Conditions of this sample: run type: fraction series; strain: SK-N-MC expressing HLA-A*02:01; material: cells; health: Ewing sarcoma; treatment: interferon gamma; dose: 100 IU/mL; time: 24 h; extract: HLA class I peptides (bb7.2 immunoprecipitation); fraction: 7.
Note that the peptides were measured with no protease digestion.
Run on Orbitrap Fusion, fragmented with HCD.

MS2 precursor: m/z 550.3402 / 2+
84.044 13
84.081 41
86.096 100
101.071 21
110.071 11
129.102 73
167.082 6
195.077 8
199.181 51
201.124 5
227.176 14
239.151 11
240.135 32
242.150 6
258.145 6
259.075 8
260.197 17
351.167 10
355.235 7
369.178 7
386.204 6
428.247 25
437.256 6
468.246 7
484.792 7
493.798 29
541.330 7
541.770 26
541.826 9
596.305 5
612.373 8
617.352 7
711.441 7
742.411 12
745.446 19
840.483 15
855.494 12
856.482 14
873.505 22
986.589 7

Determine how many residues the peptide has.
The peptide has 9 residues.

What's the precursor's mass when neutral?
Using (m/z − 1.00728) × 2, the mass is 1098.666 Da.

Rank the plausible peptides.
LLQKEVEKL
ID confidence: 99%
Could also be: none

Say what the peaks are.
260.197,y(2)+
617.352,y(5)+
745.446,y(6)+
873.505,y(7)+
437.256,y(7)++
986.589,y(8)+
493.798,y(8)++
227.176,b(2)+
355.235,b(3)+
612.373,b(5)+
711.441,b(6)+
840.483,b(7)+
484.792,b(8)++
855.494,y(7)-H2O+
856.482,y(7)-NH3+
428.247,y(7)-H2O++
199.181,a(2)+
541.330,precursor-H2O++
541.826,precursor-NH3++
240.135,internal KE-H2O
242.150,internal LQ
258.145,internal KE
386.204,internal QKE
84.044,imm. E-H2O
84.081,imm. K-NH3
86.096,imm. L/I
101.071,imm. Q

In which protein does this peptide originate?
Shugoshin 2 (SGO2, Q562F6), residues 81 to 89.

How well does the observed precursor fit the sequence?
Computed m/z 550.3397, giving +0.9 ppm error.

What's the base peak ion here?
The peak at m/z 86.096 is assigned to imm. L/I, which represents the immonium ion of leucine or isoleucine.